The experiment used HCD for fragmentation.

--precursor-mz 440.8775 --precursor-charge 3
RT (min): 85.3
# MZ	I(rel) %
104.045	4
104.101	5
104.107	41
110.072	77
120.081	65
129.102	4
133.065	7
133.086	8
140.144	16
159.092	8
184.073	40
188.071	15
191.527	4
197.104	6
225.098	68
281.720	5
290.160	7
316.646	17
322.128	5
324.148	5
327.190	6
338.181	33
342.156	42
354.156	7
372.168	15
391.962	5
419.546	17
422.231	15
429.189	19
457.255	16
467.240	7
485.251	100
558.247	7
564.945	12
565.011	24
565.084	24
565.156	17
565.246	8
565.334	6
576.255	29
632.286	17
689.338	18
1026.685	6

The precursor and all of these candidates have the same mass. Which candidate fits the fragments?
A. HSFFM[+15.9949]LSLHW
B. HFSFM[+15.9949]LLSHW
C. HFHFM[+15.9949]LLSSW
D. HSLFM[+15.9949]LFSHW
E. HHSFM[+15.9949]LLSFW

The answer is D.

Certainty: 99%
Marked peaks: 485.251 b4, 110.072 imm(H), 225.098 b2, 120.081 imm(F), 342.156 y2, 338.181 b3, 576.255 y4, 429.189 y3, 689.338 y5, 419.546 p-CH4SO³⁺, 632.286 b5, 316.646 b5²⁺, 457.255 a4, 372.168 internal FSH, 159.092 imm(W), 354.156 internal FSH-H2O, 467.240 b4-H2O, 558.247 y4-H2O, 197.104 a2, 104.045 b2-H2O²⁺